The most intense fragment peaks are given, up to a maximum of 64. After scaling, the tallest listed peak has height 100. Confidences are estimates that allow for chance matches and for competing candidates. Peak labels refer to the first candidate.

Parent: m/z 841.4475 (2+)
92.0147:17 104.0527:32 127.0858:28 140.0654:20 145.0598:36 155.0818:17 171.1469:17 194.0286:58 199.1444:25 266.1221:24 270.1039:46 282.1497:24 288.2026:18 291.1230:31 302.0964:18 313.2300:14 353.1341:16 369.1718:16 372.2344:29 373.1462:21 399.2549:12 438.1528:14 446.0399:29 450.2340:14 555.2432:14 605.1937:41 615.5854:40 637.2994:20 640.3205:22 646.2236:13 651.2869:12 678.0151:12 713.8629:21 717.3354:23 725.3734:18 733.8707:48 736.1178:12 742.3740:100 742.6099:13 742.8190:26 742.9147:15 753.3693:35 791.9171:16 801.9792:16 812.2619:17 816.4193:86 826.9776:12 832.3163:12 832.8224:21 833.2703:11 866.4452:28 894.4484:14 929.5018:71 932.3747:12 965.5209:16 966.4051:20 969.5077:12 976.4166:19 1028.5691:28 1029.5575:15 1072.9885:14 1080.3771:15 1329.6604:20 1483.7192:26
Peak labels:
- y(2), 288.2026
- y(7), 816.4193
- y(8), 929.5018
- y(9), 1028.5691
- y(12), 1329.6604
- y(13)++, 713.8629
- y(14), 1483.7192
- y(14)++, 742.3740
- y(15)++, 791.9171
- b(2), 199.1444
- b(8), 753.3693
- b(9), 866.4452
- b(10), 965.5209
- y(14)-NH3++, 733.8707
- b(5)-H2O, 450.2340
- a(2), 171.1469
- int DGE, 302.0964
Shortlist:
  VVGPDGEVIVNGEEIR, 0.99
Mods: none; Calculated mass: 1680.8683 Da; Intensity explained: 38%; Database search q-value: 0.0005; Species: Haloferax mediterranei; Observed mass: 1680.880 Da; Stretches of unproven order: D5-E7, N11-E14, I15-R16

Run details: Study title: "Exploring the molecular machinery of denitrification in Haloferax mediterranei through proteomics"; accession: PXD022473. The sample comes from Haloferax mediterranei ATCC 33500. Sample conditions: strain: R-4 (ATCC 33500); material: membrane fraction (detergent micelles); genotype: wild type; treatment: anaerobic with 50 mM nitrate (denitrifying); time: 6 days anaerobic incubation; medium: 20% salt water with 0.5% yeast extract; extract: Triton X-100 solubilised membrane proteins; method: reversed-phase peptide LC, positive ESI QTOF, Auto MS/MS. Enzyme: trypsin. Precursors were fragmented using CID.